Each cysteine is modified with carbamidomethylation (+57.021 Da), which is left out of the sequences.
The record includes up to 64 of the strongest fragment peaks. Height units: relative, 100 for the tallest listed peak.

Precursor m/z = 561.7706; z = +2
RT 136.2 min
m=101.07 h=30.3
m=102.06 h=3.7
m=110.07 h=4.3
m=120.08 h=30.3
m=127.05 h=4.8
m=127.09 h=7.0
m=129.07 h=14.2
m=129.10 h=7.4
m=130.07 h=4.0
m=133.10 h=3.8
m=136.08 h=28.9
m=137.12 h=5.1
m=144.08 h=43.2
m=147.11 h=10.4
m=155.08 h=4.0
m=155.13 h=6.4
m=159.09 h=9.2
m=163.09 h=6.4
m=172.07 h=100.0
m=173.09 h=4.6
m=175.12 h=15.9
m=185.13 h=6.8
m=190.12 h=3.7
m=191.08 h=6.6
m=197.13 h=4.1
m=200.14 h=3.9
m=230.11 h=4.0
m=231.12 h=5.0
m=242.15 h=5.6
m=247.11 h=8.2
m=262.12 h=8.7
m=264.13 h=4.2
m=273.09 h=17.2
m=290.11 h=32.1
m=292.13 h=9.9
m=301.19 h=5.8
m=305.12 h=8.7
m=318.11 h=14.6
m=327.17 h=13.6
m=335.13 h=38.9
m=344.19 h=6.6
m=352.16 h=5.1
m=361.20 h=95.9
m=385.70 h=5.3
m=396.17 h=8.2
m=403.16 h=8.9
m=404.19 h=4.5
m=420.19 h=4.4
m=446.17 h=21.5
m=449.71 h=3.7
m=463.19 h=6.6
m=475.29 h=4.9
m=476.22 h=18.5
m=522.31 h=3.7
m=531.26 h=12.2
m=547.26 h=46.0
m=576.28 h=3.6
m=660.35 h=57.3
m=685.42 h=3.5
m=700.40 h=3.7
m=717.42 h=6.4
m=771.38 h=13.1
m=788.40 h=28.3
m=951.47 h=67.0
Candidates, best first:
#1 [+43.0058]-QYQLADWR - confident, 99%
Modifications: carbamylation on the N-terminus
Precursor error: +1.1 ppm
Cleavages seen: 7 of 7
From protein: Exosome complex component 10 (EXOSC10, Q01780)
Residues: 418-425
Organism: Homo sapiens
Annotation: 101.07 is imm Q, 136.08 is imm Y, 144.08 is a(1), 159.09 is imm W, 172.07 is b(1), 175.12 is y(1), 185.13 is int LA, 242.15 is int QL, 264.13 is int YQ-CO, 292.13 is int YQ, 318.11 is b(2)-NH3, 335.13 is b(2), 361.20 is y(2), 385.70 is y(6)-H2O++, 446.17 is b(3)-NH3, 463.19 is b(3), 476.22 is y(3), 547.26 is y(4), 576.28 is b(4), 660.35 is y(5), 771.38 is y(6)-NH3, 788.40 is y(6), 951.47 is y(7)

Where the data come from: Sample origin: Homo sapiens. Conditions of this sample: material: cells; strain: 143B.TK- and its rho0 derivative (mixed); method: SILAC labelling, Q Exactive; silac mix: rho0 cells versus parental 143B.TK- cells. The peptides come from proteins digested with trypsin. Ion dissociation was performed by HCD.